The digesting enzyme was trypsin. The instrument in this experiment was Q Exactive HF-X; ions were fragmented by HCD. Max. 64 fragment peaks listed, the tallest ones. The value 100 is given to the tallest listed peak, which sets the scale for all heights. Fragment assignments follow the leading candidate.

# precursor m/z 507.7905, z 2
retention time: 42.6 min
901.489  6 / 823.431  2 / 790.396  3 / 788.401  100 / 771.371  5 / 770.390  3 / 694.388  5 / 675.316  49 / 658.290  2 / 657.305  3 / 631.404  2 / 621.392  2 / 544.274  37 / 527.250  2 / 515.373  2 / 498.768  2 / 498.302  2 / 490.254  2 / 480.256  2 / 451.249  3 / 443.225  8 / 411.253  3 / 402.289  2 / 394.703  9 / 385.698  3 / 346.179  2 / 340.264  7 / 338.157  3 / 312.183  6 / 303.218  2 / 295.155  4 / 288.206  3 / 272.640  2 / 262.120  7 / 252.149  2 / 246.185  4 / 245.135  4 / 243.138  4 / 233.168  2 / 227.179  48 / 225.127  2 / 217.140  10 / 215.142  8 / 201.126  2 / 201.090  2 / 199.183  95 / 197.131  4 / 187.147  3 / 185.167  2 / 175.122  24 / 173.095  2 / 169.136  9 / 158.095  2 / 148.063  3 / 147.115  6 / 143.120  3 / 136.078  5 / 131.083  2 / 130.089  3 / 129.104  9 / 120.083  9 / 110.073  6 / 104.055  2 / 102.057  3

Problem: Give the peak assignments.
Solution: 175.12: y1 +R, 312.18: y2 +H, 443.23: y3 +M, 544.27: y4 +T, 272.64: y4^2+, 675.32: y5 +M, 788.40: y6 +L, 394.70: y6^2+, 901.49: y7 +I, 451.25: y7^2+, 227.18: b2 +LI, 340.26: b3 +L, 158.10: y1-17, 295.16: y2-17, 527.25: y4-17, 657.31: y5-18, 658.29: y5-17, 770.39: y6-18, 771.37: y6-17, 385.70: y6-18^2+, 199.18: a2, 217.14: int. LM-28, 245.14: int. LM, 104.06: imm(M), 110.07: imm(H)

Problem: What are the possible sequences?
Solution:
1. LILMTMHR (confident, 99%)